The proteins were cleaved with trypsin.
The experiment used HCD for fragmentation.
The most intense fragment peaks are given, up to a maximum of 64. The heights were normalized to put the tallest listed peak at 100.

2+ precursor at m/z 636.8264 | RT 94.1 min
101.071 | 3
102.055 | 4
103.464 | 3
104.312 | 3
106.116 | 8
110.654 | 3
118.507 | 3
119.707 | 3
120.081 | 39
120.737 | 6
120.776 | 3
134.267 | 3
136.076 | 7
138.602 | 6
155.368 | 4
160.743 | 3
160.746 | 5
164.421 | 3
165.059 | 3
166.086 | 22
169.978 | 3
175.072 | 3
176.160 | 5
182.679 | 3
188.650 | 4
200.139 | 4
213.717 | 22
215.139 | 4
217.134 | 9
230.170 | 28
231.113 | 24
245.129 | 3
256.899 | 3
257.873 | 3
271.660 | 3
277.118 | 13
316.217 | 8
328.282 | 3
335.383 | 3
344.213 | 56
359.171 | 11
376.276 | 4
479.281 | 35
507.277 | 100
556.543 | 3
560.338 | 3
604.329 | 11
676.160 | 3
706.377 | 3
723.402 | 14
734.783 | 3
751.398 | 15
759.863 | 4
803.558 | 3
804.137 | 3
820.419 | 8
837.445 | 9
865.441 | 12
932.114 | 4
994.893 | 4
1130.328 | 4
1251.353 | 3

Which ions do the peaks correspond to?
mz,ion
166.086,y1+
344.213,b1+
507.277,b2+
604.329,b3+
751.398,b4+
865.441,b5+
277.118,y2-H2O+
316.217,a1+
479.281,a2+
723.402,a4+
837.445,a5+
217.134,internal PF-CO
245.129,internal PF
359.171,internal PFN
102.055,imm E
120.081,imm F
136.076,imm Y
230.170,cleaved tag

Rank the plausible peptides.
[TMT6plex]-NYPFNIEF (near certain, 99%)

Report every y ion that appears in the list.
y1.

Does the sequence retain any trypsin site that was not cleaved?
None were missed.

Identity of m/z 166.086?
Peak at m/z 166.086, assigned y1+: the last residue (F), charge 1+.

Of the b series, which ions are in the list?
b1, b2, b3, b4 and b5.